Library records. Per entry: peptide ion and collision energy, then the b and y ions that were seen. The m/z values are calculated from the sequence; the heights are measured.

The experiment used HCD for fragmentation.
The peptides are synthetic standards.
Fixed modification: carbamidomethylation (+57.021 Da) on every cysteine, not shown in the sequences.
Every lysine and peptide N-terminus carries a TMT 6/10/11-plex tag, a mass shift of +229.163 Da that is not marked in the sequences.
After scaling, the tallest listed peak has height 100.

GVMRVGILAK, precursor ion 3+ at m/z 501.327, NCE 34
(280.702, 8) y3 2+;(287.192, 6) b1;(337.204, 45) b4 2+;(376.276, 45) y1;(386.260, 20) b2;
(386.739, 4) b5 2+;(415.249, 10) b6 2+;(447.313, 100) y2;(471.791, 12) b7 2+;(517.301, 14) b3;
(528.333, 16) b8 2+;(558.860, 8) y8 2+;(560.397, 76) y3;(563.852, 12) b9 2+;(608.394, 6) y9 2+;
(730.502, 20) y5;(829.571, 14) y6

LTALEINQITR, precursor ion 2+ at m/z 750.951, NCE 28
(175.119, 100) y1;(343.254, 80) b1;(389.251, 7) y3;(444.302, 37) b2;(515.339, 25) b3;
(517.309, 4) y4;(628.423, 18) b4;(631.352, 6) y5;(744.436, 35) y6;(757.466, 41) b5;
(870.550, 18) b6;(873.479, 15) y7;(986.563, 15) y8;(1057.600, 18) y9;(1112.651, 8) b8;
(1158.648, 45) y10;(1225.735, 8) b9;(1326.783, 12) b10

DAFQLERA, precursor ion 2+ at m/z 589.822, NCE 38
(246.156, 52) y2;(345.197, 52) b1;(375.199, 8) y3;(382.208, 8) y6 2+;(416.234, 44) b2;
(488.283, 12) y4;(545.298, 32) b7 2+;(563.303, 72) b3;(616.341, 8) y5;(691.361, 100) b4;
(763.410, 24) y6;(804.445, 32) b5;(834.447, 64) y7;(933.488, 24) b6

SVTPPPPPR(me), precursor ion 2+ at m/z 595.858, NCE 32
(189.135, 18) y1;(286.187, 3) y2;(317.202, 28) b1;(337.703, 5) y6 2+;(383.240, 5) y3;
(416.271, 45) b2;(480.293, 9) y4;(517.318, 98) b3;(577.346, 17) y5;(614.371, 3) b4;
(674.398, 100) y6;(711.424, 5) b5;(775.446, 32) y7;(808.477, 4) b6;(874.515, 15) y8

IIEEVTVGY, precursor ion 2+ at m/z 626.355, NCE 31
(182.081, 25) y1;(239.103, 24) y2;(338.171, 6) y3;(343.254, 5) b1;(456.338, 11) b2;
(585.381, 27) b3;(714.424, 92) b4;(813.492, 61) b5;(914.540, 100) b6;(1013.608, 8) b7;
(1070.630, 17) b8

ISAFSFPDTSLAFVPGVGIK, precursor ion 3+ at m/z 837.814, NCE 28
(376.276, 7) y1;(400.266, 33) y6 2+;(449.800, 3) y7 2+;(489.360, 3) y2;(501.323, 1) b3;
(546.381, 16) y3;(645.450, 3) y4;(648.392, 4) b4;(702.471, 4) y5;(735.424, 4) b5;
(799.524, 100) y6;(882.492, 27) b6;(898.592, 7) y7;(1045.661, 6) y8;(1094.572, 3) b8;
(1116.698, 3) y9;(1195.620, 2) b9;(1282.652, 3) b10;(1395.736, 2) b11;(1466.773, 3) b12;
(1613.841, 2) b13;(1712.910, 3) b14

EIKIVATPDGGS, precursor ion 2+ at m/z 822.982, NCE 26
(335.120, 1) y4;(359.213, 4) b1;(432.173, 48) y5;(472.297, 3) b2;(533.220, 14) y6;
(556.876, 31) b6 2+;(604.257, 4) y7;(607.400, 81) b7 2+;(655.926, 1) b8 2+;(703.326, 2) y8;
(713.440, 100) b9 2+;(741.950, 17) b10 2+;(770.461, 28) b11 2+;(829.555, 7) b3;(942.639, 8) b4;
(1041.707, 11) b5;(1112.744, 15) b6;(1173.668, 2) y10;(1213.792, 27) b7;(1286.752, 2) y11

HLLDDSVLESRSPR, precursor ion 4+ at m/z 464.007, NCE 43
(175.119, 11) y1;(184.118, 8) b1 2+;(240.660, 2) b2 2+;(272.172, 6) y2;(301.672, 19) y5 2+;
(354.716, 3) b4 2+;(359.204, 8) y3;(366.193, 2) y6 2+;(367.229, 100) b1;(412.229, 3) b5 2+;
(422.735, 9) y7 2+;(472.270, 5) y8 2+;(480.313, 30) b2;(515.305, 2) y4;(515.786, 22) y9 2+;
(573.299, 11) y10 2+;(593.397, 1) b3;(602.337, 1) y5;(630.813, 7) y11 2+;(687.355, 2) y12 2+;
(708.424, 1) b4;(731.379, 1) y6;(823.451, 1) b5;(844.464, 1) y7

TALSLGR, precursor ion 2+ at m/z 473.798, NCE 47
(175.119, 86) y1;(232.140, 19) y2;(331.218, 45) b1;(345.224, 9) y3;(402.255, 100) b2;
(432.257, 16) y4;(515.339, 72) b3;(545.341, 10) y5;(602.371, 57) b4;(616.378, 15) y6;
(715.455, 2) b5